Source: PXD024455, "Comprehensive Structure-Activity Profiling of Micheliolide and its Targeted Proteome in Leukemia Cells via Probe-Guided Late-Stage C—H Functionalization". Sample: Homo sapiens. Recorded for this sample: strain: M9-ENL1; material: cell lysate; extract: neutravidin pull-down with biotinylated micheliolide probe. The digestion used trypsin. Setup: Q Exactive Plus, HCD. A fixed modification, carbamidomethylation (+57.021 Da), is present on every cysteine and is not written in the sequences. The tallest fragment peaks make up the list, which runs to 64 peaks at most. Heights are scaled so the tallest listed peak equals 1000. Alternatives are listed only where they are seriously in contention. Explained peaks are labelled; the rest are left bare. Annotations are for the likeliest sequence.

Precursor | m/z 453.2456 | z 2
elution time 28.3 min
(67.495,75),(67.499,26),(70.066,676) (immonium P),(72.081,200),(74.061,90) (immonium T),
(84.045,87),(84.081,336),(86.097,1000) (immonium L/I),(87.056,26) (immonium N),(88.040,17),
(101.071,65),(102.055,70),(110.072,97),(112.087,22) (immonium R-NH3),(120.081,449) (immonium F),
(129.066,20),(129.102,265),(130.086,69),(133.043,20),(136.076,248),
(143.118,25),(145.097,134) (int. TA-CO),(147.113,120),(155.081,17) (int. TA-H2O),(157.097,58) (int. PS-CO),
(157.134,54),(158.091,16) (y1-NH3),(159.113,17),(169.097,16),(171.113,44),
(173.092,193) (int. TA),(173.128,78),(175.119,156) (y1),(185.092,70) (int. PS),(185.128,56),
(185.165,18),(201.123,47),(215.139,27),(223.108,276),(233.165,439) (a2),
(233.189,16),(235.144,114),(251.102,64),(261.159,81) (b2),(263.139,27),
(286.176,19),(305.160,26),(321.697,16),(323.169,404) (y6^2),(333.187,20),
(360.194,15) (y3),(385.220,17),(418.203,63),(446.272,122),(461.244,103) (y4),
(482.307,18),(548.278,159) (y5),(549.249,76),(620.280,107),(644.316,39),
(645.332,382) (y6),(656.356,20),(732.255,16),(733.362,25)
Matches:
- FLPSTANR | very high
Error: -0.0 ppm
Cleavages seen: 5 of 7
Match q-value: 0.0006
Taxon: Homo sapiens